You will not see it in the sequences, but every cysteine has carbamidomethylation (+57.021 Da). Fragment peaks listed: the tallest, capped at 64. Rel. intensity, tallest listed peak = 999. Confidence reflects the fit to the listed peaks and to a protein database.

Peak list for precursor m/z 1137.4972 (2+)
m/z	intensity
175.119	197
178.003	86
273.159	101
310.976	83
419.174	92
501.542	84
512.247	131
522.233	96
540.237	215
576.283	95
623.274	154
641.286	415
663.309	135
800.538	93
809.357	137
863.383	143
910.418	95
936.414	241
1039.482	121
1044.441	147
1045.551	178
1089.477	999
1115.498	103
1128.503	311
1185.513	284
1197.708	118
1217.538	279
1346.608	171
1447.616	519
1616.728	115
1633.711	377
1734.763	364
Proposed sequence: SVSEHTWTEQPEAESSQADR, confident, 99%
Mods: none | Formula: C93H140N28O39 | Calculated mass: 2272.9832 Da | Error: -1.5 ppm | Matched intensity: 82% | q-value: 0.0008 | Precursor neutral mass: 2272.980 Da
Fragment annotation:
175.119: y1
576.283: y5
663.309: y6
863.383: y8
1089.477: y10
1217.538: y11
1346.608: y12
1447.616: y13
1633.711: y14
1734.763: y15
936.414: y16 2+
1044.441: y18 2+
540.237: b5
641.286: b6
1185.513: b10
522.233: b5-H2O
623.274: b6-H2O
809.357: b7-H2O
910.418: b8-H2O
512.247: a5
1128.503: prec-H2O 2+

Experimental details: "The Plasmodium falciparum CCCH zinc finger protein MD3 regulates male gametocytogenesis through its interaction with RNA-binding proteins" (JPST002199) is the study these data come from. Experimental condition: organism: Plasmodium falciparum. Cleaved with trypsin. These are HCD spectra.